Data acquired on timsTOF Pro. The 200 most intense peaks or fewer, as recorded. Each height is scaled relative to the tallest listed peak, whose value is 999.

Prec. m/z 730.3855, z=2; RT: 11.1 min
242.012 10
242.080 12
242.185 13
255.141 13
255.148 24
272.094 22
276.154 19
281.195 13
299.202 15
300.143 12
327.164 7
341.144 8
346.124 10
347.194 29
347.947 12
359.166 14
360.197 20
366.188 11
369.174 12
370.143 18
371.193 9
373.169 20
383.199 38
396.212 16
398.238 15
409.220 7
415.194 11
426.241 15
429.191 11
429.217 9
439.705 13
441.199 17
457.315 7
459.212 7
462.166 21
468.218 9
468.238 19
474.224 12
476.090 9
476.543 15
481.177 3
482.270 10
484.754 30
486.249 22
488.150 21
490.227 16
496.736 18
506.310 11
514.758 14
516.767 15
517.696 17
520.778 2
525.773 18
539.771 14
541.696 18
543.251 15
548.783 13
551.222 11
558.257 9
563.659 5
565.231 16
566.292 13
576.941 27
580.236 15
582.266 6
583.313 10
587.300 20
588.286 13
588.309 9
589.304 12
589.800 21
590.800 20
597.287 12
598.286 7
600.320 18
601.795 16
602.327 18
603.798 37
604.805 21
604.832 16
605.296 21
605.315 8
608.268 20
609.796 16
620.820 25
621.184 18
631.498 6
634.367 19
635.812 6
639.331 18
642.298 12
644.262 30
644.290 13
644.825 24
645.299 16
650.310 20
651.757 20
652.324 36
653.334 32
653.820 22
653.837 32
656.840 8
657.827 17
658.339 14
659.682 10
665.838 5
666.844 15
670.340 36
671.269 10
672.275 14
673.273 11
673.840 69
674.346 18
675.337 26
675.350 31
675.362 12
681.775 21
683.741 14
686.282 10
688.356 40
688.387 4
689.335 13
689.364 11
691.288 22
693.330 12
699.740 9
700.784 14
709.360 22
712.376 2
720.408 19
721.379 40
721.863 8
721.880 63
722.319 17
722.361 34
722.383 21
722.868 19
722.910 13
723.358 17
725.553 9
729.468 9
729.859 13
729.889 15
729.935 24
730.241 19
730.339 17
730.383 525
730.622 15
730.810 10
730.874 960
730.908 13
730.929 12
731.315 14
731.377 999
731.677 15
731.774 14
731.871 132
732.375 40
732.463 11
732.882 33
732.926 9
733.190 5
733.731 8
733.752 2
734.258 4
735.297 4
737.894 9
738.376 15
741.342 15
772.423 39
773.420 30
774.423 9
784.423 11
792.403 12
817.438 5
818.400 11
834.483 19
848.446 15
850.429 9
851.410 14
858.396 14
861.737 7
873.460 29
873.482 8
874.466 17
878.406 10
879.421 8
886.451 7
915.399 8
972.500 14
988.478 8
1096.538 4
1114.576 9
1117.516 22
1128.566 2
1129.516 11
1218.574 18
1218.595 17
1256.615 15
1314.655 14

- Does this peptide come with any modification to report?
  No, none to report.

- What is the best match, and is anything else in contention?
  IKTEDTPTGAVAEK, probability 99%

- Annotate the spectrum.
  y2 276.154
y3 347.194
y7 675.362
y8 772.423
y9 873.460
y10 988.478
y11 1117.516
y12 1218.595
y12²⁺ 609.796
y13²⁺ 673.840
b2 242.185
b5 587.300
b6 688.356
b8 886.451
y7-NH3 658.339
b6-H2O 670.340
b11-NH3 1096.538
b11-NH3²⁺ 548.783
precursor-H2O²⁺ 721.379
precursor-NH3²⁺ 721.880
precursor²⁺ 730.383
internal-PTGA 327.164
internal-TED 346.124
internal-AVAE 371.193
y13²⁺+i 674.346
b6+i 689.364
precursor-NH3²⁺+i 722.383
y8+i 773.420
y8+2i 774.423
y9+i 874.466